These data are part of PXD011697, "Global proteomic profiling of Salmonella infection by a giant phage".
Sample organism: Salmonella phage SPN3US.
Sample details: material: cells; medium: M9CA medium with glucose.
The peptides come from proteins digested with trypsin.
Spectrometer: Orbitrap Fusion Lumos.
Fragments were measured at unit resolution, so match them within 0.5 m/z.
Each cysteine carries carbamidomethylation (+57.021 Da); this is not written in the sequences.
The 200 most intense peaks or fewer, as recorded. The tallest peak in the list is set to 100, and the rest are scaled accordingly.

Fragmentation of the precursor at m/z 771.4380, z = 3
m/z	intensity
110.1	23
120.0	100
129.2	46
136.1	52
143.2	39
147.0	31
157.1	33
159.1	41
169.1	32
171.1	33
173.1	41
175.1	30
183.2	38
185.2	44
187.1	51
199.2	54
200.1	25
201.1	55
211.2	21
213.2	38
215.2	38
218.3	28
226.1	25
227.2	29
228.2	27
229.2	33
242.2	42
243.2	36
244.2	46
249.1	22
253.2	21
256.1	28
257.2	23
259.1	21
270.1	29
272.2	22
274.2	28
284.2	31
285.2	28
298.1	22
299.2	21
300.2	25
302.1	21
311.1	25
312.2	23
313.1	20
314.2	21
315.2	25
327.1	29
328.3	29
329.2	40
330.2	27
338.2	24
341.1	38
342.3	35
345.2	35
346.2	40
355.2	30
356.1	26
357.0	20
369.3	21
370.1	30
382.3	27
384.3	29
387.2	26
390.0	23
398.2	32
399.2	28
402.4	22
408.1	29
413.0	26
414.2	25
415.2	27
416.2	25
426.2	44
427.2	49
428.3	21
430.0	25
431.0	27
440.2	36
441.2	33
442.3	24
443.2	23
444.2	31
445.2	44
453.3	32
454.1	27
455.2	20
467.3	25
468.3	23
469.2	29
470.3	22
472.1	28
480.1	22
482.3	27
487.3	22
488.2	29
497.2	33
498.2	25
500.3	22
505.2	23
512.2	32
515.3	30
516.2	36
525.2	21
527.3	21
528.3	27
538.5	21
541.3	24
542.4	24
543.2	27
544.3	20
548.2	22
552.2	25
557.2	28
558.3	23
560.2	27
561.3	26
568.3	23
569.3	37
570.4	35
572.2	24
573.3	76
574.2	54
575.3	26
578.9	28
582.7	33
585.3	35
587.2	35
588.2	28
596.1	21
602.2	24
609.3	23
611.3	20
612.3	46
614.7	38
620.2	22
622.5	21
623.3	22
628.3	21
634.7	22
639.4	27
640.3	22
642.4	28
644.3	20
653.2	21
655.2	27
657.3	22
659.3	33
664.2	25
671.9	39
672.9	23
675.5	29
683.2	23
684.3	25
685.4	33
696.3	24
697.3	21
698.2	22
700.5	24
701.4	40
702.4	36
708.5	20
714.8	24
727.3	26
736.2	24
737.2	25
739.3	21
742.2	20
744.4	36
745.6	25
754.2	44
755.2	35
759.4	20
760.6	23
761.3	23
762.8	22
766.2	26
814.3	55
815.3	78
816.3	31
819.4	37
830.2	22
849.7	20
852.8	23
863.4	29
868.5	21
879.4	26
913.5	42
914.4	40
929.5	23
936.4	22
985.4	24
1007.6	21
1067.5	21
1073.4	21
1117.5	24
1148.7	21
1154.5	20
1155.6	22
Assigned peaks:
| m/z | ion |
|---|---|
| 147.0 | y1 |
| 218.3 | y2 |
| 346.2 | y3 |
| 445.2 | y4 |
| 516.2 | y5 |
| 573.3 | y6 |
| 701.4 | y7 |
| 814.3 | y8 |
| 913.5 | y9 |
| 244.2 | b3 |
| 345.2 | b4 |
| 444.2 | b5 |
| 515.3 | b6 |
| 761.3 | b8 |
| 700.5 | b16^2+ |
| 129.2 | b2 or y1-H2O |
| 120.0 | immonium F |
Candidates:
* AGDTVAVFGLGGIGLAVIQGAVQAK (prob. 99%)
Calculated monoisotopic mass: 2311.2900 Da
Precursor error: +0.9 ppm
Stretches of unproven order: A1-D3, V7-F8, G9-A16